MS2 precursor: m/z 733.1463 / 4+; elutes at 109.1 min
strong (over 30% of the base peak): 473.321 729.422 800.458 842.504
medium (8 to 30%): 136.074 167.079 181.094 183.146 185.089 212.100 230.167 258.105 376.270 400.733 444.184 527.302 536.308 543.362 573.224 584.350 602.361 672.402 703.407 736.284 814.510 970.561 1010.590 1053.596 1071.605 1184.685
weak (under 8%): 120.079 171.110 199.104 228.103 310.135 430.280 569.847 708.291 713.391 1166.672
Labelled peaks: {"136.07": "Imm-Y", "167.08": "int PS-H2O", "171.11": "int GL", "181.09": "int PT-H2O", "185.09": "int PS", "199.10": "int PT", "230.17": "whole tag", "258.11": "int QE", "376.27": "y1", "400.73": "y5 2+", "430.28": "b2", "444.18": "int PSMQ", "473.32": "y2", "543.36": "b3", "573.22": "int PSMQE", "584.35": "y3-H2O", "602.36": "y3", "672.40": "b4", "703.41": "y4", "729.42": "b5", "736.28": "int PSMQEY", "800.46": "y5", "814.51": "a6", "842.50": "b6", "970.56": "b7", "1010.59": "y7", "1053.60": "b8-H2O", "1071.61": "b8", "1166.67": "b9-H2O", "1184.69": "b9"}
Possible identities:
- [TMT6plex]-LSLEGLQTLPSMQEYPLPTEPK[TMT6plex], probability 99%
Chemical formula: C127[13C]8H219N27[15N]2O40S
Matched intensity: 88%
Bonds covered: 14 of 21
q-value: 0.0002

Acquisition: Organism: Mus musculus. Recorded for this sample: run type: fraction series; material: striatum; mixed conditions: vehicle + L-dopa and sitagliptin + L-dopa; fraction: fraction 11. Cleaved with trypsin. Mass spectrometer: Orbitrap Exploris 240. Fragmentation method: HCD.